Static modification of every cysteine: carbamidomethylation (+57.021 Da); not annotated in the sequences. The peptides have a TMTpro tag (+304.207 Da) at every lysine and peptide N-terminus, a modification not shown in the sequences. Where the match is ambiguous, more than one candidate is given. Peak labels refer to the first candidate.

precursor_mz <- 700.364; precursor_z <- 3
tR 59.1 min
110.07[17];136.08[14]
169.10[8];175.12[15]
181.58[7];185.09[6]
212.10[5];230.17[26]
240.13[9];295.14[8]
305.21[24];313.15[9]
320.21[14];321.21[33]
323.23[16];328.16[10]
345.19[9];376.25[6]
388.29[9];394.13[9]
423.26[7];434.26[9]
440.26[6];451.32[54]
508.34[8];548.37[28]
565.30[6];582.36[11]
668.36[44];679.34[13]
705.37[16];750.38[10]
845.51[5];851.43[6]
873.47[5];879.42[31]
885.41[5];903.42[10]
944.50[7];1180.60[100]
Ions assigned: 295.14 int(PSQ-H2O), 305.21 intact tag, 313.15 int(PSQ), 434.26 b1, 451.32 y1, 548.37 y2, 565.30 b2, 679.34 b3, 750.38 b4, 851.43 a5, 879.42 b5
Top hit: EMNAEPSQMQTPK - confident, 99%
Formula: C76[13C]14H149N19[15N]4O29S2
Calculated monoisotopic mass: 2098.0684 Da
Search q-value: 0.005
Protein: Partitioning defective 3 homolog (Pard3, Q99NH2)
Residues: 555-567
Taxon: Mus musculus

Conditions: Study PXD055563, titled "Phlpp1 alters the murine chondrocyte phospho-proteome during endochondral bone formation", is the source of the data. The material is from Mus musculus. Digestion protease: trypsin. The data come from Orbitrap Fusion Lumos.